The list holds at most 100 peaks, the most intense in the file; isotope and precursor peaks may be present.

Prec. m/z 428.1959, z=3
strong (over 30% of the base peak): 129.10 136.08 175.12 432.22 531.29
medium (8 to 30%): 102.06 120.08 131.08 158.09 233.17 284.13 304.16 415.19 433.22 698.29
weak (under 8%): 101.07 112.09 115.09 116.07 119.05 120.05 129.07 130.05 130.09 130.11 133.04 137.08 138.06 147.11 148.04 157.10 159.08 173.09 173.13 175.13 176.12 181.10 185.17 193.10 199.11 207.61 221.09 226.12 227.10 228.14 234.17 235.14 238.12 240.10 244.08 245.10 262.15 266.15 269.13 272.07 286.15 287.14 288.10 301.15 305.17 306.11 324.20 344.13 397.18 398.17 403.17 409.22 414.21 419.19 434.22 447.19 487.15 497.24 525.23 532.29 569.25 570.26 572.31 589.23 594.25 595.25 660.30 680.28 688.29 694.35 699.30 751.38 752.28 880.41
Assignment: SAM(ox)PEGYVQER [almost certain]
Precursor error: -0.1 ppm; Matched intensity: 68%; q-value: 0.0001; Protein: Green fluorescent protein (GFP, P42212); Protein's organism: Aequorea victoria; Neutral mass: 1281.566 Da
Marked peaks: 136.08 = immonium Y, 432.22 = y3, 175.12 = y1, 531.29 = y4, 102.06 = immonium E, 284.13 = int. PEG, 415.19 = y3-NH3, 304.16 = y2, 131.08 = a2, 433.22 = y3+i, 158.09 = y1-NH3, 137.08 = immonium Y+i, 751.38 = y6, 227.10 = int. PE, 414.21 = y3-H2O, 193.10 = int. GY-CO, 525.23 = b6-CH4SO, 532.29 = y4+i, 306.11 = b3, 688.29 = b7-CH4SO, 589.23 = b6, 159.08 = b2, 199.11 = int. PE-CO, 228.14 = int. VQ, 245.10 = int. M(ox)P, 880.41 = y7, 694.35 = y5, 101.07 = immonium Q, 266.15 = y4²⁺, 112.09 = immonium R-NH3, 287.14 = y2-NH3, 286.15 = y2-H2O, 447.19 = int. PEGY, 403.17 = b4, 288.10 = b3-H2O, 176.12 = y1+i, 305.17 = y2+i, 221.09 = int. GY, 207.61 = y3-H2O²⁺

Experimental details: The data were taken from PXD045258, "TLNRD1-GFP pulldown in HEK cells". The sample was obtained from Homo sapiens. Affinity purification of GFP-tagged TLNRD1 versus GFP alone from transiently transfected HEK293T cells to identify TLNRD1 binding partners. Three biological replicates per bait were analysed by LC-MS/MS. Experimental condition: strain: HEK293T; material: cell lysate; genotype: transient expression of GFP; treatment: GFP bait (control); medium: DMEM with 10% fetal bovine serum; extract: GFP-Trap pulldown. Proteins were cut into peptides with trypsin. MS2 spectra: HCD, acquired on Orbitrap Fusion Lumos.